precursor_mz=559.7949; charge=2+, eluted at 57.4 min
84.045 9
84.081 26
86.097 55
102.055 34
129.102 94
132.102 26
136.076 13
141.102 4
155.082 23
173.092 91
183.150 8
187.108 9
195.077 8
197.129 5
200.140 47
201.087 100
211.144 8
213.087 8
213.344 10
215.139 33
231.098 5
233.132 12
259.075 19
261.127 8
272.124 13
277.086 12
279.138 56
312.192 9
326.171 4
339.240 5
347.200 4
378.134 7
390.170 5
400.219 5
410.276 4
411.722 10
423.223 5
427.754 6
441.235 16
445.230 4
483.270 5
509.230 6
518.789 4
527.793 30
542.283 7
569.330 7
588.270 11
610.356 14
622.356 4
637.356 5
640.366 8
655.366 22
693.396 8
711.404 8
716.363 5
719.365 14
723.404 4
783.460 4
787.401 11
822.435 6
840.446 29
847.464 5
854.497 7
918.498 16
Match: AEAKPITEM[+15.9949]L
Reliability: confident, 99%
Lower-ranked matches: none found
Elemental formula: C48H83N11O17S
Theoretical neutral mass: 1117.5689 Da
Share of listed intensity explained: 76%
Protein match: Transcription factor BTF3 homolog 4 (BTF3L4, Q96K17)
Location: 89-98
Observed mass: 1117.575 Da
Order taken from the database: A1-E2, P5-I6
Peak labels: [(84.045, "imm(E-H2O)"), (84.081, "imm(K-NH3)"), (86.097, "imm(L/I)"), (102.055, "imm(E)"), (132.102, "y1"), (173.092, "a2"), (183.150, "internal-PI-CO"), (200.140, "internal-AK"), (201.087, "b2"), (211.144, "internal-PI"), (213.087, "internal-TE-H2O"), (215.139, "y2-CH4SO"), (231.098, "internal-TE"), (259.075, "internal-EM[+15.9949]-H2O"), (261.127, "y2-H2O"), (272.124, "b3"), (277.086, "internal-EM[+15.9949]"), (279.138, "y2"), (312.192, "internal-PIT"), (339.240, "internal-KPI"), (347.200, "b7-H2O²⁺"), (378.134, "internal-TEM[+15.9949]"), (390.170, "y3-H2O"), (400.219, "b4"), (410.276, "internal-AKPI"), (411.722, "b8-H2O²⁺"), (441.235, "internal-PITE"), (445.230, "y4-CH4SO"), (509.230, "y4"), (527.793, "precursor-CH4SO²⁺"), (588.270, "internal-PITEM[+15.9949]"), (610.356, "b6"), (655.366, "y6-CH4SO"), (693.396, "b7-H2O"), (711.404, "b7"), (719.365, "y6"), (783.460, "y7-CH4SO"), (822.435, "b8-H2O"), (840.446, "b8"), (847.464, "y7"), (854.497, "y8-CH4SO"), (918.498, "y8")]

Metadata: Material from Homo sapiens was analysed. Conditions of this sample: strain: HAP1; material: cultured cells; extract: HLA class I immunopeptides (W6/32 immunoprecipitation). No digest: the peptides were measured without adding a protease. Instrument and fragmentation method: Q Exactive HF, HCD.